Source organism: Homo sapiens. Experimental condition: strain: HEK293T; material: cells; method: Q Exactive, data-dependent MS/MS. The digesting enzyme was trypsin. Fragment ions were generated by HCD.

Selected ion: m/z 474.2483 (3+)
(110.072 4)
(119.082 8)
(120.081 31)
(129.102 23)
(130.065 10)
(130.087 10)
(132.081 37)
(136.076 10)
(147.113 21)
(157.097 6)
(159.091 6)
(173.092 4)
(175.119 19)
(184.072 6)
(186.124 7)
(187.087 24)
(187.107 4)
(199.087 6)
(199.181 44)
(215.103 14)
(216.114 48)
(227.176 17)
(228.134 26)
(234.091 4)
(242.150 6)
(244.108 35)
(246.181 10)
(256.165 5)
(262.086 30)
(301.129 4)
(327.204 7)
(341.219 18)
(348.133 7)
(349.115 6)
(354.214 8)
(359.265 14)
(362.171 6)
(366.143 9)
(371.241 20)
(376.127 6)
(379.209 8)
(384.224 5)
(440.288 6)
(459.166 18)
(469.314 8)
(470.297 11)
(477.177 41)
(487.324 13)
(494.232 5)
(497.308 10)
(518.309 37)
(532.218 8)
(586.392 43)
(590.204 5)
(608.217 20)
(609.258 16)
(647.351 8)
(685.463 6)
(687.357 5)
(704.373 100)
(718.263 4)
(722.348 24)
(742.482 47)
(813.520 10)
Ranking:
#1 TC[Carbamidomethyl]SQMAGVVQLVK (99%)
Formula: C59H105N17O19S2; Monoisotopic mass: 1419.7214 Da; Precursor error: +1.2 ppm; From protein: Mitochondrial potassium channel (CCDC51, Q96ER9); Location: 330-342; Taxon: Homo sapiens; Observed mass: 1419.723 Da; Order not shown by the fragments: T1-C2
Peak assignments: 147.113: y1, 246.181: y2, 359.265: y3, 487.324: y4, 586.392: y5, 685.463: y6, 742.482: y7, 813.520: y8, 262.086: b2, 349.115: b3, 477.177: b4, 608.217: b5, 129.102: y1-H2O, 130.087: y1-NH3, 469.314: y4-H2O, 470.297: y4-NH3, 459.166: b4-H2O, 590.204: b5-H2O, 718.263: b7-H2O, 234.091: a2, 228.134: internal AGV, 256.165: internal GVV, 327.204: internal VVQ, 341.219: internal VQL, 376.127: internal C[Carbamidomethyl]SQ, 384.224: internal GVVQ, 440.288: internal VVQL